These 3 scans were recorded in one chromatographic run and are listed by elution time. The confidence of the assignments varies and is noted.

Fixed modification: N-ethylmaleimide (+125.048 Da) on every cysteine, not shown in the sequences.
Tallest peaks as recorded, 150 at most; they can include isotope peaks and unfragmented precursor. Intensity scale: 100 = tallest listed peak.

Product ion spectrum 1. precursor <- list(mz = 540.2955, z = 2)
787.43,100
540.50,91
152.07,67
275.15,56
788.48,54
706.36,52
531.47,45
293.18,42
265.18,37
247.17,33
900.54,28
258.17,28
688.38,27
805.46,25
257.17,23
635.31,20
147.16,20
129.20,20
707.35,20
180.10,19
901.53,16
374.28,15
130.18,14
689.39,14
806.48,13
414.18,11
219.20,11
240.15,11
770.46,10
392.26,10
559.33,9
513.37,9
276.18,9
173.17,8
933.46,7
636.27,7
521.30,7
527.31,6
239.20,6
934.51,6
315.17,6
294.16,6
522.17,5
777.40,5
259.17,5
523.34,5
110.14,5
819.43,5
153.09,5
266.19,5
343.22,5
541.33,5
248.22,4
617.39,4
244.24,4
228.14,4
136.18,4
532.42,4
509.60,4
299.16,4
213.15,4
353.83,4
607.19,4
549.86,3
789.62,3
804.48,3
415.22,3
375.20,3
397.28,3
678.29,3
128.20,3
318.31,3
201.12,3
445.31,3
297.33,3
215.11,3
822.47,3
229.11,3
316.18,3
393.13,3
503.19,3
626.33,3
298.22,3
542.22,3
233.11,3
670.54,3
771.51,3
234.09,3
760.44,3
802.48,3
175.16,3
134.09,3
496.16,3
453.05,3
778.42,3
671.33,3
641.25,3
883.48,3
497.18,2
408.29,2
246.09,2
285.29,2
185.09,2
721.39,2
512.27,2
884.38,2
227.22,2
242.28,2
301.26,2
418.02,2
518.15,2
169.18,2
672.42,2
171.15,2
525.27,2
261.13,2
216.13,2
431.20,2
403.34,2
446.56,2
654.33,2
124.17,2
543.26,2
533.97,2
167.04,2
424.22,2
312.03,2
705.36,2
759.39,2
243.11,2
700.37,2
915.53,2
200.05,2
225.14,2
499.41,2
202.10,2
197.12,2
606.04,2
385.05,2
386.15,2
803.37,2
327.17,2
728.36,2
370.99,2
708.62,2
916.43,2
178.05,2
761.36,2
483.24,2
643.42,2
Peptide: EYQERVKK (possible)
Annotation: y1-H2O (129.20) | immonium Y (136.18) | y1 (147.16) | y2-H2O (257.17) | y2-NH3 (258.17) | a2 (265.18) | y2 or b2-H2O (275.15) | b2 (293.18) | y3 (374.28) | y3 isotope (375.20) | y4-NH3 (513.37) | parent-H2O 2+ (531.47) | b5-H2O (688.38) | b5-H2O isotope (689.39) | b5 (706.36) | b5 isotope (707.35) | y6-NH3 (770.46) | y6-NH3 isotope (771.51) | y6 (787.43) | y6 isotope (788.48) | b6 (805.46) | b6 isotope (806.48) | b7-H2O (915.53)

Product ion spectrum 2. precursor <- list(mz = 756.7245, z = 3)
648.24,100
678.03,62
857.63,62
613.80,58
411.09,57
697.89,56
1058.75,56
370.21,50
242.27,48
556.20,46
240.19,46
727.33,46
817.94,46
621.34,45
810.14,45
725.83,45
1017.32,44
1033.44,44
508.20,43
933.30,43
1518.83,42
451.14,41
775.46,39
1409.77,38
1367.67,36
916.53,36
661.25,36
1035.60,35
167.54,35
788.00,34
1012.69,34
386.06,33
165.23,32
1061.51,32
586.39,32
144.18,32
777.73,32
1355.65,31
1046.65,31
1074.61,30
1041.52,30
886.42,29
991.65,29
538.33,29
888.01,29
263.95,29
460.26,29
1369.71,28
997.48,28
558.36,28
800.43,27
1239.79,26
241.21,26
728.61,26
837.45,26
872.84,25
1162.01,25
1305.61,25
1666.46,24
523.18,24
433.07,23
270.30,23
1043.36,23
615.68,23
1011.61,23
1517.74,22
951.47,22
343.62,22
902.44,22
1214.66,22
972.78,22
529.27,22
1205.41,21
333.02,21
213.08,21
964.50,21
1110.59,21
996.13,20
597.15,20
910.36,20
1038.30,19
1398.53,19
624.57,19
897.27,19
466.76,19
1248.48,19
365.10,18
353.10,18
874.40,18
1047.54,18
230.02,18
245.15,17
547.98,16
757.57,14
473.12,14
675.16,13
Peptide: unidentified

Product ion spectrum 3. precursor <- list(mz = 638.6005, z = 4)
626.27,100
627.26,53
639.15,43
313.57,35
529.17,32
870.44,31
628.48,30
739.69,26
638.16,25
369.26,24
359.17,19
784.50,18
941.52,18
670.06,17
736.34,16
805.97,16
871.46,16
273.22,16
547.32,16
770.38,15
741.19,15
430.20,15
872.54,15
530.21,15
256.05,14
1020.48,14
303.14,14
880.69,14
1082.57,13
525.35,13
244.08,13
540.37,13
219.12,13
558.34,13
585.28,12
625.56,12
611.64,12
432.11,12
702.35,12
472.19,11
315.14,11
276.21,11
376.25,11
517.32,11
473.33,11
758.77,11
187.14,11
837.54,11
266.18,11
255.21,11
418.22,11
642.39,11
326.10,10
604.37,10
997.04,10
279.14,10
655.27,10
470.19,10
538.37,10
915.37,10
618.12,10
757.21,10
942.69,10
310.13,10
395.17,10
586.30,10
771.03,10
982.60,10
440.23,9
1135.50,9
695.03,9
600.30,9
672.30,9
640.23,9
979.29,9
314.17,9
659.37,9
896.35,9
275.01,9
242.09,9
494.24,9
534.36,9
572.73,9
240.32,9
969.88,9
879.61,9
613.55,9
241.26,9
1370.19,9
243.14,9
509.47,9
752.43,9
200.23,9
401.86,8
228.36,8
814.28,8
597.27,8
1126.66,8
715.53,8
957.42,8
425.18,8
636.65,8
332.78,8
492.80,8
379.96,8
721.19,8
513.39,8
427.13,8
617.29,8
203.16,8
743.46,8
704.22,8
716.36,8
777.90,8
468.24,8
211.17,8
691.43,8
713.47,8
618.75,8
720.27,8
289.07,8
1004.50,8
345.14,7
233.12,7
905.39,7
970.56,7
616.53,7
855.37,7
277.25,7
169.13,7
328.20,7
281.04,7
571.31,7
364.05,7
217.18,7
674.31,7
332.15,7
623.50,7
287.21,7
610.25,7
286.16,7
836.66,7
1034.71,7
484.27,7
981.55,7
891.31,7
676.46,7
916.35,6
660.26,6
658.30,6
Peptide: no peptide assigned

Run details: Species in the dataset: Homo sapiens and Mus musculus. In situ TCA precipitation, lysis with NEM thiol blocking, acetone re-precipitation, in-gel trypsin digestion; C18 nanoLC 130-min gradient, Orbitrap Fusion Lumos with FAIMS (-40/-55/-70 V), DDA with HCD and ion-trap MS2. Recorded for this sample: extract: in-gel tryptic digest. Digestion enzyme: trypsin. Fragmentation by HCD; spectra measured on Orbitrap Fusion Lumos. Expect fragment mass errors of up to 0.5 m/z.